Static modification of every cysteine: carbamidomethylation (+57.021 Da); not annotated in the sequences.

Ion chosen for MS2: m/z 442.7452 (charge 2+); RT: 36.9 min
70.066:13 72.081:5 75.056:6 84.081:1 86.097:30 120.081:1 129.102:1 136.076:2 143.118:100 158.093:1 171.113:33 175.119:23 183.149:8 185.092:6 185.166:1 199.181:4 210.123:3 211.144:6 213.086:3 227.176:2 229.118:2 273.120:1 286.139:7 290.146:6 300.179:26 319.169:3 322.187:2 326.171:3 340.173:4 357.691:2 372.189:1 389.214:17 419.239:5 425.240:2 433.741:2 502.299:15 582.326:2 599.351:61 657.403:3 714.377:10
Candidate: GIDPLVDR 99%
Molecular formula: C38H65N11O13; Monoisotopic mass: 883.4763 Da; Precursor error: -0.5 ppm; Matched intensity: 91%; Cleavages seen: 6 of 7; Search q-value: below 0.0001; Protein: Xaa-Pro aminopeptidase (pepP, Q0RDZ5); Position in protein: 125-132; Species: Frankia alni; Residues the ladder does not order: G1-I2
What each peak is: 143.118 (a2), 599.351 (y5), 171.113 (b2), 86.097 (L/I immonium), 300.179 (y5 2+), 175.119 (y1), 389.214 (y3), 502.299 (y4), 70.066 (P immonium), 714.377 (y6), 183.149 (PL-CO internal), 286.139 (b3), 185.092 (DP-CO internal), 211.144 (PL internal), 290.146 (y2), 72.081 (V immonium), 213.086 (DP internal), 326.171 (IDP internal), 229.118 (ID internal), 357.691 (y6 2+), 582.326 (y5-NH3), 433.741 (precursor-H2O 2+), 425.240 (DPLV internal), 273.120 (y2-NH3), 372.189 (y3-NH3), 158.093 (y1-NH3)

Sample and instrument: The origin of the sample is Frankia alni ACN14a. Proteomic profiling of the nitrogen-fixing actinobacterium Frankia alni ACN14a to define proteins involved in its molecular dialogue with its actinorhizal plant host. The sample: strain: ACN14a. Enzymatic digestion was performed using trypsin. Measurements were performed with Q Exactive as the instrument.